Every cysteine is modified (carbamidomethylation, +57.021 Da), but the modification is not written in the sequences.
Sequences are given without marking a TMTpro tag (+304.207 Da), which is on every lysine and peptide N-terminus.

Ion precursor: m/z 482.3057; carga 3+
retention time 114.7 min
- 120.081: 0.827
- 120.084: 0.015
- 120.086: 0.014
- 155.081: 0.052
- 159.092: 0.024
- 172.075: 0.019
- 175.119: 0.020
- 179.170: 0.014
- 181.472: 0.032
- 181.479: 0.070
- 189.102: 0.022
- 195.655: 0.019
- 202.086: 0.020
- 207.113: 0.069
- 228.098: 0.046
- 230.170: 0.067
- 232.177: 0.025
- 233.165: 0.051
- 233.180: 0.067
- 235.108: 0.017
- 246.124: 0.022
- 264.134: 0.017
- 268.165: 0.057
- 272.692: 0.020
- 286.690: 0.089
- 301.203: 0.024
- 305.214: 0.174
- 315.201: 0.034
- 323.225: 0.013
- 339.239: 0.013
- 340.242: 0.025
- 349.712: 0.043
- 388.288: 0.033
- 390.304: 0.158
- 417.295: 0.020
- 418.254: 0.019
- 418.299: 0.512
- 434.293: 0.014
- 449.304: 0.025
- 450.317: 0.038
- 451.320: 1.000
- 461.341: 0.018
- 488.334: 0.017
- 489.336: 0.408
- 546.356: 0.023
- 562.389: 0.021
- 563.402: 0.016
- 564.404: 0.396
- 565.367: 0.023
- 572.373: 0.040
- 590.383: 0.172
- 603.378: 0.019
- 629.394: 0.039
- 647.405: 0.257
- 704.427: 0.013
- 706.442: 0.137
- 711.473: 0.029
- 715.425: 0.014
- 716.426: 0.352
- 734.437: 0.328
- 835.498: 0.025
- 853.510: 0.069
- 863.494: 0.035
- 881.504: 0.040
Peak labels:
451.320	y1 +K
564.404	y2 +L
711.473	y3 +F
418.299	b1 +I
489.336	b2 +A
590.383	b3 +T
647.405	b4 +G
734.437	b5 +S
881.504	b6 +F
434.293	y1-NH3
572.373	b3-H2O
629.394	b4-H2O
716.426	b5-H2O
863.494	b6-H2O
390.304	a1
461.341	a2
562.389	a3
706.442	a5
853.510	a6
207.113	internal SF-CO
235.108	internal SF
120.081	imm(F)
305.214	cleaved tag
Plausible peptides:
1) IATGSFLK, probability 0.99
Modified residues: only the fixed ones; Calculated monoisotopic mass: 1443.8946 Da; Error: +0.4 ppm; Observed mass: 1443.895 Da

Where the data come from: Organisms in this study: Homo sapiens and Mus musculus. Recorded for this sample: run type: fraction series; material: hippocampus; tmt channels: wild type and Crbn knockout mice (4 each); fraction: 10. Proteins were subjected to digestion with trypsin. Mass spectrometer Orbitrap Eclipse, fragmentation HCD.